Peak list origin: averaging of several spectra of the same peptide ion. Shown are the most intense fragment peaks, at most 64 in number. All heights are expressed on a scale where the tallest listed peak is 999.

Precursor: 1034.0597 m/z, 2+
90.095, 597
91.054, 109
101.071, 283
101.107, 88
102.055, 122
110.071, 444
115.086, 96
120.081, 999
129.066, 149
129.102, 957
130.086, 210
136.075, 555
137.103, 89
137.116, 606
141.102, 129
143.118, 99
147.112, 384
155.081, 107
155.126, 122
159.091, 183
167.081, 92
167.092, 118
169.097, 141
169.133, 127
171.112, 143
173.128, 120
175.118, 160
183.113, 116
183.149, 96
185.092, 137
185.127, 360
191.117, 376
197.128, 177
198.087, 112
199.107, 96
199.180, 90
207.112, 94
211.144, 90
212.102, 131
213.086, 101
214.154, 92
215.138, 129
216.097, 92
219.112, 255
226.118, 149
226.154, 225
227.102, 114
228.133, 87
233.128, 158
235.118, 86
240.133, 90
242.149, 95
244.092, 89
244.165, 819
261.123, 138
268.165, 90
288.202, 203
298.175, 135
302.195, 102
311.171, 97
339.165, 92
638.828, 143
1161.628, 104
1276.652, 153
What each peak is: a1 = 101.107, imm F = 120.081, y1-H2O = 129.102, y1-NH3 = 130.086, imm Y = 136.075, y1 = 147.112, b2-NH3 = 199.107, y2-H2O = 226.154, y2 = 244.165, int. SIP = 298.175, b11^2+ = 638.828, b10 = 1161.628, b11 = 1276.652
Best match: KSYGDRLLIDDLSFSIPK (confidence 60%)

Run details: Organism of origin: Escherichia coli. Dissociation method: HCD.